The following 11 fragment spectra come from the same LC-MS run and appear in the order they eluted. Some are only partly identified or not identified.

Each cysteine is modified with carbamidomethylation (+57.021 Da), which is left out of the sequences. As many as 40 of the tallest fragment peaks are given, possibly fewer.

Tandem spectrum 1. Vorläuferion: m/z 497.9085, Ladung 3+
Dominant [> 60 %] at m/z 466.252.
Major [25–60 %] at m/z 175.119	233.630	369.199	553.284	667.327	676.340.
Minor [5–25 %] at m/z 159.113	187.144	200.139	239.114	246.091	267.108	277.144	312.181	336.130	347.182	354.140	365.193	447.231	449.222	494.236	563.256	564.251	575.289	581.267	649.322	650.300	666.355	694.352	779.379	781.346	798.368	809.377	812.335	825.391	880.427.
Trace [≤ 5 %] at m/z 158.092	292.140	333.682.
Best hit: NLHESLMNSPGHR
Certainty: 99%
Calculated mass: 1490.7048 Da | Intensity explained: 86% | Species: Ruegeria pomeroyi | Stretches of unproven order: N1-H3
Assigned peaks: 158.09 [y1-17], 175.12 [y1], 200.14 [a2], 233.63 [y4^2+], 239.11 [internal HE-28], 246.09 [internal MN], 267.11 [internal HE], 277.14 [y5^2+], 292.14 [internal PGH], 312.18 [y2], 336.13 [internal HES-18], 347.18 [b3-18], 354.14 [internal HES], 365.19 [b3], 369.20 [y3], 449.22 [y4-17], 466.25 [y4], 494.24 [b4], 553.28 [y5], 563.26 [b5-18], 581.27 [b5], 649.32 [y6-18], 650.30 [y6-17], 666.36 [a6], 667.33 [y6], 676.34 [b6-18], 694.35 [b6], 781.35 [y7-17], 798.37 [y7], 825.39 [b7]
Looks chimeric with: ITGFQASNR/2 at m/z 497.26, with 447.23 [y4], 575.29 [y5], 779.38 [y7], 880.43 [y8]

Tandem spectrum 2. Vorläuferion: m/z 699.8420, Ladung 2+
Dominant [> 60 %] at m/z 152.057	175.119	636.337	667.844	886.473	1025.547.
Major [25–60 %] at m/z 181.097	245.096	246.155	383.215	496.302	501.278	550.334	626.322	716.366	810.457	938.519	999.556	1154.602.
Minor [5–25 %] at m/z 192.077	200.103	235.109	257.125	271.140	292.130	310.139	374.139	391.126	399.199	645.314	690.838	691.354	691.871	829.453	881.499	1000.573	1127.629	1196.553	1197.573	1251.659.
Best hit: M[Oxidation]PESGASNLLHAR
Certainty: 99%
Calculated mass: 1397.6721 Da | Intensity explained: 49% | Species: Ruegeria pomeroyi | Stretches of unproven order: S7-L9
Assigned peaks: 175.12 [y1], 181.10 [b2-64], 245.10 [b2], 246.16 [y2], 310.14 [b3-64], 374.14 [b3], 383.22 [y3], 496.30 [y4], 626.32 [y12^2+], 667.84 [p-64^2+], 690.84 [p-18^2+], 810.46 [y7], 881.50 [y8], 938.52 [y9], 1025.55 [y10], 1154.60 [y11], 1251.66 [y12]
Looks chimeric with: AAQQLGISQPAASR/2 at m/z 699.38, with 271.14 [b3], 399.20 [b4], 501.28 [y5], 716.37 [y7], 829.45 [y8], 886.47 [y9], 999.56 [y10]

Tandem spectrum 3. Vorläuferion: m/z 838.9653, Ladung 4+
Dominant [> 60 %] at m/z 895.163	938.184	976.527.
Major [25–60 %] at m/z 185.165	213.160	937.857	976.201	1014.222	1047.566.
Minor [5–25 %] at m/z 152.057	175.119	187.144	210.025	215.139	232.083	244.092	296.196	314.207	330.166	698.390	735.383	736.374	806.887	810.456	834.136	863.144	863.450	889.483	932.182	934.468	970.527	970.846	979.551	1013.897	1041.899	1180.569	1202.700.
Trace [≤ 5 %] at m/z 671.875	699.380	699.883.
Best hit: VITLDQPSATAAARPAATSTARPAAAPAPKPQVR
Certainty: 60%
Could also be: anything else 40%
Assigned peaks: 175.12 [y1], 185.17 [a2], 187.14 [internal IT-28], 213.16 [b2], 215.14 [internal IT], 244.09 [internal DQ], 296.20 [b3-18], 314.21 [b3], 330.17 [internal TLD], 698.39 [b14^2+], 895.16 [y28^3+], 937.86 [y29^3+], 938.18 [y29^3+ isotope], 976.20 [y30^3+], 976.53 [y30^3+ isotope], 979.55 [y20^2+], 1013.90 [y31^3+], 1047.57 [y32^3+], 1202.70 [y12]

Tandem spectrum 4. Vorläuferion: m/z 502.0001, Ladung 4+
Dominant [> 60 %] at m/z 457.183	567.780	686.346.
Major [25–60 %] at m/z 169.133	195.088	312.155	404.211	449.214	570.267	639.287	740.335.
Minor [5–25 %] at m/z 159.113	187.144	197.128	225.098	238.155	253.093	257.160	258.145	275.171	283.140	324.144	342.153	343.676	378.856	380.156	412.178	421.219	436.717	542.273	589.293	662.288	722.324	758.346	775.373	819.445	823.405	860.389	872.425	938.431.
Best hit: HGFDLSTLPVDHPGQEQK
Certainty: 99%
Calculated mass: 2003.9701 Da | Intensity explained: 79% | Species: Ruegeria pomeroyi | Stretches of unproven order: H1-G2, S6-T7, P9-V10, G14-Q15, Q17-K18
Assigned peaks: 169.13 [internal PV-28], 195.09 [b2], 197.13 [internal PV], 225.10 [internal DH-28], 253.09 [internal DH], 257.16 [y2-18], 258.15 [y2-17], 275.17 [y2], 283.14 [internal PGQ], 312.16 [internal PVD], 324.14 [b3-18], 342.15 [b3], 343.68 [y6^2+], 378.86 [y10^3+], 404.21 [y3], 449.21 [internal PVDH], 457.18 [b4], 542.27 [a5], 567.78 [y10^2+], 570.27 [b5], 589.29 [y5], 639.29 [b6-18], 686.35 [y6], 740.34 [b7-18], 758.35 [b7], 823.41 [y7], 938.43 [y8]

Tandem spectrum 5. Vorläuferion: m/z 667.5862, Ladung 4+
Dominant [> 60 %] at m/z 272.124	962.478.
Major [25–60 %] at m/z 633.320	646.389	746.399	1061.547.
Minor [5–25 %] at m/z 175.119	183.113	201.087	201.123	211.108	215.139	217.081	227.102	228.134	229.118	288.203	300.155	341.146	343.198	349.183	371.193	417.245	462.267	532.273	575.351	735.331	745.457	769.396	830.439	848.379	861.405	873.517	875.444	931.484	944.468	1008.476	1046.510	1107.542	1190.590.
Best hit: VMKEYGTKDGDTGSPEVQVAILSSR
Certainty: 90%
Calculated mass: 2666.3221 Da | Intensity explained: 21% | Species: Ruegeria pomeroyi | Stretches of unproven order: V1-S14, P15-E16
Assigned peaks: 175.12 [y1], 349.18 [y3], 462.27 [y4], 575.35 [y5], 646.39 [y6], 735.33 [b14^2+], 745.46 [y7], 848.38 [b16^2+], 873.52 [y8]
Looks chimeric with: AAEVSEITDEIR/2 at m/z 666.84, with 272.12 [b3], 288.20 [y2], 371.19 [b4], 417.25 [y3], 532.27 [y4], 633.32 [y5], 746.40 [y6], 875.44 [y7], 962.48 [y8], 1061.55 [y9], 1190.59 [y10]

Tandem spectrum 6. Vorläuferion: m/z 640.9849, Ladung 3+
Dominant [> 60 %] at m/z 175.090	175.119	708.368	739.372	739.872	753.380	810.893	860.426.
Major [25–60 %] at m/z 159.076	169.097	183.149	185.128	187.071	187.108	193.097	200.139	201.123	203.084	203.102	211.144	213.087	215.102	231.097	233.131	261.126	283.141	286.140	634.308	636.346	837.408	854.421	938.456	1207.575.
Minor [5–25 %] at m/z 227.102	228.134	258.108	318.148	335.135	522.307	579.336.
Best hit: VDASAPIGAGMAWDTRFR
Certainty: 90%
Calculated mass: 1919.9312 Da | Intensity explained: 21% | Species: Ruegeria pomeroyi | Stretches of unproven order: V1-D2, S4-A5, P6-I7, G8-D14, T15-F17
Assigned peaks: 175.12 [y1], 187.11 [a2], 215.10 [b2], 286.14 [b3], 579.34 [y4], 634.31 [y11^2+], 739.37 [y13^2+], 739.87 [y13^2+ isotope]

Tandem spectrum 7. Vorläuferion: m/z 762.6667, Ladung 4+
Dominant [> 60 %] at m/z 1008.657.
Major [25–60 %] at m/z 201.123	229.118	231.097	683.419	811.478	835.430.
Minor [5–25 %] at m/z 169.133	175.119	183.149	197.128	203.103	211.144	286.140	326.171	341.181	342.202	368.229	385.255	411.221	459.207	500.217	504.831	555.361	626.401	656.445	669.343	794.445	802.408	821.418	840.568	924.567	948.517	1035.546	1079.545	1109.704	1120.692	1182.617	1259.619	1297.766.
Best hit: TEIDPLPAMAEAAAHGPVGVPVIQGAGLPLR
Certainty: 90%
Calculated mass: 3046.6274 Da | Intensity explained: 34% | Species: Ruegeria pomeroyi | Stretches of unproven order: T1-E2, I3-D4, P5-L6, P7-V20, P21-V22, G27-L28, P29-L30
Assigned peaks: 175.12 [y1], 203.10 [a2], 231.10 [b2], 326.17 [b3-18], 368.23 [y3-17], 385.26 [y3], 459.21 [b4], 500.22 [internal PAMAE], 555.36 [y5], 626.40 [y6], 669.34 [b6], 683.42 [y7], 794.45 [y8-17], 811.48 [y8], 924.57 [y9], 1120.69 [y11]
Looks chimeric with: VEGMTPAALALILAR/2 at m/z 763.44, with 229.12 [b2], 286.14 [b3], 656.45 [y6], 840.57 [y8], 1008.66 [y10], 1109.70 [y11], 1297.77 [y13]

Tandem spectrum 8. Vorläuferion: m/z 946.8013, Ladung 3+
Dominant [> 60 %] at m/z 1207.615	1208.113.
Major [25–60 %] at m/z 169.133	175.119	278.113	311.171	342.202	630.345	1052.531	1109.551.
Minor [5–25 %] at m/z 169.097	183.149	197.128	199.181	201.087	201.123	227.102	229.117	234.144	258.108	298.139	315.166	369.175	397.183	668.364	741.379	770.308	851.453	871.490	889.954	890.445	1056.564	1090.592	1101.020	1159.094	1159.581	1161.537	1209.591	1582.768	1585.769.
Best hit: GGYFPVNPIDEAQDLRAEMLSTMKR
Certainty: 90%
Calculated mass: 2837.3840 Da | Intensity explained: 45% | Species: Ruegeria pomeroyi | Stretches of unproven order: G1-Y3, P8-D10, E11-D14, L15-K24
Assigned peaks: 175.12 [y1], 278.11 [b3], 311.17 [internal PVN], 668.36 [y11^2+], 889.95 [y15^2+], 1052.53 [y18^2+], 1109.55 [y19^2+], 1159.09 [y20^2+], 1207.62 [y21^2+], 1208.11 [y21^2+ isotope]
Looks chimeric with: IDIIPWNEDQPTFLVNALQPAEVSK/3 at m/z 946.49, with 229.12 [b2], 234.14 [y2], 342.20 [b3], 630.35 [y6], 871.49 [y8], 1056.56 [y10]

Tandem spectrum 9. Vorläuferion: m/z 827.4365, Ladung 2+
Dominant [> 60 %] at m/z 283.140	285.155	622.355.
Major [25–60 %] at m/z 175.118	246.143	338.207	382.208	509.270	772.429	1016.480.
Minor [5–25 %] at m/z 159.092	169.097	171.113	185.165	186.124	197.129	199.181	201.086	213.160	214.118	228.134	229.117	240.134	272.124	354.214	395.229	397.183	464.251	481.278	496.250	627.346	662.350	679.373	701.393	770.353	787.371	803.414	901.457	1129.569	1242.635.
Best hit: [Gln->pyro-Glu]-QLLGNLGSFNPANVIN
Certainty: 90%
Calculated mass: 1652.8522 Da | Intensity explained: 55% | Species: Ruegeria pomeroyi | Stretches of unproven order: Q1-L3, S8-N10, P11-V14, I15-N16
Assigned peaks: 197.13 [a2], 228.13 [y2-18], 229.12 [y2-17], 246.14 [y2], 283.14 [internal NPA], 285.16 [internal LGN], 338.21 [b3], 382.21 [internal PANV], 395.23 [b4], 397.18 [internal NPAN], 481.28 [a5], 509.27 [b5], 622.36 [b6], 627.35 [y6], 662.35 [b7-17], 679.37 [b7]

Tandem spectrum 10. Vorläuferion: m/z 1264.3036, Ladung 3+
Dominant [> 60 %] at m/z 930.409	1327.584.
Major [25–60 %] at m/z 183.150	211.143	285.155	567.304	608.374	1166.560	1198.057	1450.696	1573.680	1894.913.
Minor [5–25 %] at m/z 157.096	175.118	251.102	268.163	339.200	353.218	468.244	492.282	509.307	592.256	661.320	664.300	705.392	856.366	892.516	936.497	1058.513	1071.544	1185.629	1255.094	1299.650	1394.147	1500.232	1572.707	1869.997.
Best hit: GVQPLLNAVIDYLPSPLDVVDYM[Oxidation]GFKPGDEEEVR
Certainty: 90%
Calculated mass: 3789.8811 Da | Intensity explained: 37% | Species: Ruegeria pomeroyi | Stretches of unproven order: G1-V2, P4-L6, N7-V9, I10-L13, P14-D21, Y22-F25, P27-D29, E30-V33
Assigned peaks: 157.10 [b2], 175.12 [y1], 285.16 [b3], 339.20 [internal QPL], 509.31 [internal PLLNA], 608.37 [b6], 661.32 [y5], 705.39 [b7-17], 892.52 [b9], 930.41 [y8], 1058.51 [y9], 1198.06 [y21^2+], 1572.71 [y13]

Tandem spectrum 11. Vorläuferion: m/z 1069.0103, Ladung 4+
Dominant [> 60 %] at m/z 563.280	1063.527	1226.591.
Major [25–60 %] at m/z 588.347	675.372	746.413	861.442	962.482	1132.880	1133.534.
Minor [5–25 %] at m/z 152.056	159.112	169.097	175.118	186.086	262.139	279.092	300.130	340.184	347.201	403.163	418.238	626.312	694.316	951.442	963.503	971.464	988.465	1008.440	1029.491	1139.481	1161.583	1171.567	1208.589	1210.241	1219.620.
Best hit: ANNISYEPVPIETNAEAQQQYLAGACDVYTTDASGLAATR
Certainty: 90%
Calculated mass: 4271.9917 Da | Intensity explained: 54% | Species: Ruegeria pomeroyi | Stretches of unproven order: A1-N2, I4-V9, P10-V28, G35-L36, A38-T39
Assigned peaks: 175.12 [y1], 186.09 [b2], 300.13 [b3], 340.18 [internal PIE], 347.20 [y3], 418.24 [y4], 588.35 [y6], 626.31 [internal PIETNA], 675.37 [y7], 746.41 [y8], 861.44 [y9], 962.48 [y10], 988.47 [b9], 1063.53 [y11], 1208.59 [y12-18], 1226.59 [y12]

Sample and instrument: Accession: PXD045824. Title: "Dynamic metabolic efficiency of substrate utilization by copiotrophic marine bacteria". The study covers Alteromonas macleodii and Ruegeria pomeroyi DSS-3. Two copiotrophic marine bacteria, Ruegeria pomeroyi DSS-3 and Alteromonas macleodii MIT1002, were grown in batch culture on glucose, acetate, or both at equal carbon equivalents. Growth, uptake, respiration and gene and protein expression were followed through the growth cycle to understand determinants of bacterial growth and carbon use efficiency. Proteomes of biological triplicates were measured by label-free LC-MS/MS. Protein extracts, tryptic digest; trap and C18 Reprosil-Gold nanoLC column, 190 min formic acid/acetonitrile gradient; Orbitrap Fusion, orbitrap MS1 at 240000 resolution, data-dependent ion-trap MS/MS, label-free. Proteolysis was carried out with trypsin. Analysis was carried out on Orbitrap Fusion.